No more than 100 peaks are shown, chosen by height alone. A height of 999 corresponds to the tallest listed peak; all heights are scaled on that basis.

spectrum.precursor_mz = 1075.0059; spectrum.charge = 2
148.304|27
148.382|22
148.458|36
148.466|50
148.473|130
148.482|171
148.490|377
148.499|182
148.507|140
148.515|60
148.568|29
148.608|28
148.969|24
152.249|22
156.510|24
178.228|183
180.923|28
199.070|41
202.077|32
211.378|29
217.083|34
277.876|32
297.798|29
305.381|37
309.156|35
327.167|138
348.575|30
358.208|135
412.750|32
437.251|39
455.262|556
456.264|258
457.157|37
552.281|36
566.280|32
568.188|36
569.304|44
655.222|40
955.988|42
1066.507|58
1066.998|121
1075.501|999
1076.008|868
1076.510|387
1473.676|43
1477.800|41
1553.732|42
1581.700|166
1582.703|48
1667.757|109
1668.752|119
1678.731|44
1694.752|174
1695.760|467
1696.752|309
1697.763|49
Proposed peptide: [Gln->pyro-Glu]-QEESESPVDRPLTENPPNK, 0.60
Observed mass: 2147.997 Da
Fragment matches: 309.16 internal-NPP; 358.21 y3; 437.25 y4-H2O; 455.26 y4; 456.26 y4 isotope; 457.16 b4; 552.28 y5-NH3; 568.19 b5-H2O; 569.30 y5; 655.22 b6-H2O; 1694.75 b15

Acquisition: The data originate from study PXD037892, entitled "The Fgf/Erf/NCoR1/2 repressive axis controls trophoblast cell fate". Origin (species): Mus musculus. Conditions of this sample: strain: TSGFP trophoblast stem cell line; material: trophoblast stem cells; genotype: Tbl1x-3xFlag overexpression; treatment: PD0325901; dose: 3 µM; extract: anti-FLAG co-immunoprecipitation of nuclear extract, on-bead digest; method: Orbitrap Fusion Lumos. Proteins were digested with trypsin. Fragmentation type: HCD.